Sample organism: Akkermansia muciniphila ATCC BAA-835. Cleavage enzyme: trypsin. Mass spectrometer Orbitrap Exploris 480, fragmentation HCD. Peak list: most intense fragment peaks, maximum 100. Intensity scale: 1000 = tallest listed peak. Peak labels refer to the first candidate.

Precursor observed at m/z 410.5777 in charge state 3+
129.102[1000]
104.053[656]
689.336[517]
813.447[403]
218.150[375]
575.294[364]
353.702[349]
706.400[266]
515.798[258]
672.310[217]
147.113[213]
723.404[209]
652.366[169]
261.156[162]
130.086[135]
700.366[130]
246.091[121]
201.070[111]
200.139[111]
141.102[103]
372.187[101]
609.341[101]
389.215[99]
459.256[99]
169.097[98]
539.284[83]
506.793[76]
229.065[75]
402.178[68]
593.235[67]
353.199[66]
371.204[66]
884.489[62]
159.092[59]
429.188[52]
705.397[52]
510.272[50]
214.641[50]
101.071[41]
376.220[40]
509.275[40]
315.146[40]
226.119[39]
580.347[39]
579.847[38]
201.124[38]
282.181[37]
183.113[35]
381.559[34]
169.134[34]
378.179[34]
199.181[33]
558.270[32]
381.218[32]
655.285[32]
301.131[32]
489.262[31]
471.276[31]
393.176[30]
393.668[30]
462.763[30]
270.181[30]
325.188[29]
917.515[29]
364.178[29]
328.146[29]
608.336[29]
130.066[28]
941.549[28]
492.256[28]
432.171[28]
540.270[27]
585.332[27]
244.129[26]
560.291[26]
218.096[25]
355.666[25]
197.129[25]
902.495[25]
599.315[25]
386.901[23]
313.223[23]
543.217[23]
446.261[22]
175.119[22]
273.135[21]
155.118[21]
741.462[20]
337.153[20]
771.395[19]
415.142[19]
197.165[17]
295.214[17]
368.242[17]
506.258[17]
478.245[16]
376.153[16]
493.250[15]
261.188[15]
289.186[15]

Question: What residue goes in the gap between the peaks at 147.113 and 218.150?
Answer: gap=71.037; residue=alanine (A); residue mass=71.037

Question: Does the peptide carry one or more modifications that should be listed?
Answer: No, nothing to report.

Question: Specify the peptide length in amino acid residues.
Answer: The peptide is 11 residues long.

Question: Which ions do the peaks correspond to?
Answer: 147.113 (y(1)), 218.150 (y(2)), 446.261 (y(4)), 459.256 (y(8)++), 515.798 (y(9)++), 579.847 (y(10)++), 386.901 (y(10)+++), 200.139 (b(2)), 313.223 (b(3)), 506.793 (b(9)++), 129.102 (y(1)-H2O), 130.086 (y(1)-NH3), 201.124 (y(2)-NH3), 700.366 (y(6)-NH3), 183.113 (b(2)-NH3), 295.214 (b(3)-H2O), 580.347 (y(10)++ 13C)

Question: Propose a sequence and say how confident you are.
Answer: AKLTVRDLDAK
Certainty: very high